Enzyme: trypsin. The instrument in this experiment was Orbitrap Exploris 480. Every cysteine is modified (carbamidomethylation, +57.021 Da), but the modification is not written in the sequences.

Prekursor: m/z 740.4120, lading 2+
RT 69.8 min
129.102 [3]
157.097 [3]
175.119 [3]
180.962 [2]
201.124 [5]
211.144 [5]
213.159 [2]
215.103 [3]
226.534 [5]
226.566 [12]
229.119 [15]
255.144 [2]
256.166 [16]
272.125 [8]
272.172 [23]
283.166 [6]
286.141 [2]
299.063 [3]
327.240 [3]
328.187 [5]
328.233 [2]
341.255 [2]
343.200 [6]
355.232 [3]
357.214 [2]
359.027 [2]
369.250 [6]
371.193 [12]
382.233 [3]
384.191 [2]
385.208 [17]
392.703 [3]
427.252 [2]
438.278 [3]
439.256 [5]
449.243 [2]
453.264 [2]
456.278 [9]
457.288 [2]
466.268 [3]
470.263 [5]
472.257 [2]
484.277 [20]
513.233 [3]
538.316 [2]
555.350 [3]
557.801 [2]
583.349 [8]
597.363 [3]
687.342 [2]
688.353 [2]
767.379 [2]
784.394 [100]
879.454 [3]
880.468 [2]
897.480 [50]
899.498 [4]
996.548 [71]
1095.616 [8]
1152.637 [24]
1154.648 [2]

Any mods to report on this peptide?
No, none.

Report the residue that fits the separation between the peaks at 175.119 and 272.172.
Subtraction gives 97.053, which matches the residue mass of proline (P) (97.053).

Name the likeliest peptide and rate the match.
LDVGVVLPTNAEPR [high, 99%]

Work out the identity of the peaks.
y1 (175.119), y2 (272.172), y6 (687.342), y7 (784.394), y7²⁺ (392.703), y8 (897.480), y8²⁺ (449.243), y9 (996.548), y10 (1095.616), y11 (1152.637), b2 (229.119), b3 (328.187), b4 (385.208), b5 (484.277), b6 (583.349), y2-NH3 (255.144), y3-NH3 (384.191), b5-H2O (466.268), a2 (201.124), a4 (357.214), a6 (555.350), VG-CO internal (129.102), VG internal (157.097), LP internal (211.144), VL internal (213.159), DV internal (215.103), VGV internal (256.166), DVG internal (272.125), VGVV internal (355.232), GVVL internal (369.250), DVGV internal (371.193), PTNAE internal (513.233)

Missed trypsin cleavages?
Missed cleavages: none.